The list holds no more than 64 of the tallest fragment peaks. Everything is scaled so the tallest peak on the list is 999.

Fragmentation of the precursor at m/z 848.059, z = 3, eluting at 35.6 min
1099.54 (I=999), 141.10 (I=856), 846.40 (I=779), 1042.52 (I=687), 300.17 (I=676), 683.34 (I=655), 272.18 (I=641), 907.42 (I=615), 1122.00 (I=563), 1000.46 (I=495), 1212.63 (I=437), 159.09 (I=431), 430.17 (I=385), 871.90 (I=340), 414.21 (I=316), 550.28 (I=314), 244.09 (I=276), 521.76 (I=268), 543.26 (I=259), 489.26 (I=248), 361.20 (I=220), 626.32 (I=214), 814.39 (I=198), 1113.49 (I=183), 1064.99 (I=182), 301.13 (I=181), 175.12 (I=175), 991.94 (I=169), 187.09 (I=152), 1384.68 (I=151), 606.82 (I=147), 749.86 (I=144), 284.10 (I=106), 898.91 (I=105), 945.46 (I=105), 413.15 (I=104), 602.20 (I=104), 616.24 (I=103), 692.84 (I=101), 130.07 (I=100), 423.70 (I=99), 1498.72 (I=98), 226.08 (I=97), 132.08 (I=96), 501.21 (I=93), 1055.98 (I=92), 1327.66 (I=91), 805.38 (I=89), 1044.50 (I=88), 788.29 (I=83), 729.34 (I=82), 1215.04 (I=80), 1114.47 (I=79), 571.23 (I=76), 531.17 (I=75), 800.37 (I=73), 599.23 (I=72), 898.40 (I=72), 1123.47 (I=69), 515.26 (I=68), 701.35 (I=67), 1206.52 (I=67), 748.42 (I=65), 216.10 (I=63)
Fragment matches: y1 +R = 175.12, y2 +W = 361.20, y3 +Q = 489.26, y4 +H = 626.32, y5 +G = 683.34, y6 +Y = 846.40, y6^2 = 423.70, y7 +V = 945.46, y8 +P = 1042.52, y8^2 = 521.76, y9 +G = 1099.54, y9^2 = 550.28, y10 +L = 1212.63, y10^2 = 606.82, y11 +D = 1327.66, y12 +G = 1384.68, y12^2 = 692.84, y13 +N = 1498.72, y13^2 = 749.86, y14^2 +E = 814.39, y15^2 +D = 871.90, y16^2 +A = 907.42, y17^2 +W = 1000.46, y18^2 +E = 1064.99, y19^2 +N = 1122.00, y20^2 +W = 1215.04, b2 +IW = 300.17, b3 +N = 414.21, b4 +E = 543.26, b5 +W = 729.34, b6 +A = 800.37, y14-18^2 = 805.38, y16-18^2 = 898.40, y16-17^2 = 898.91, y17-17^2 = 991.94, y18-18^2 = 1055.98, y19-17^2 = 1113.49, y20-17^2 = 1206.52, a2 = 272.18, a4 = 515.26, internal NE-28 = 216.10, internal NE-18 = 226.08, internal NE = 244.09, internal WN = 301.13, internal WNE = 430.17, internal NEWA = 501.21, Imm-W = 159.09
Top candidate: IWNEWADENGDLGPVYGHQWR - firm
PTMs: none
Taxon: Cellulophaga lytica
Measured neutral mass: 2541.155 Da
Residues whose order the peaks leave open: none

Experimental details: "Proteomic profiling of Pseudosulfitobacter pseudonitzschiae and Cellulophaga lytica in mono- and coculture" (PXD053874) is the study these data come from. Species listed for the study: Cellulophaga lytica and Pseudosulfitobacter pseudonitzschiae. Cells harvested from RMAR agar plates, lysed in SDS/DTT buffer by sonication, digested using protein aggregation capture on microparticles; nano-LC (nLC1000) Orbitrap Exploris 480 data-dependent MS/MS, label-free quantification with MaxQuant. The enzyme used for digestion was trypsin. MS/MS on Orbitrap Exploris 480, fragmentation by HCD.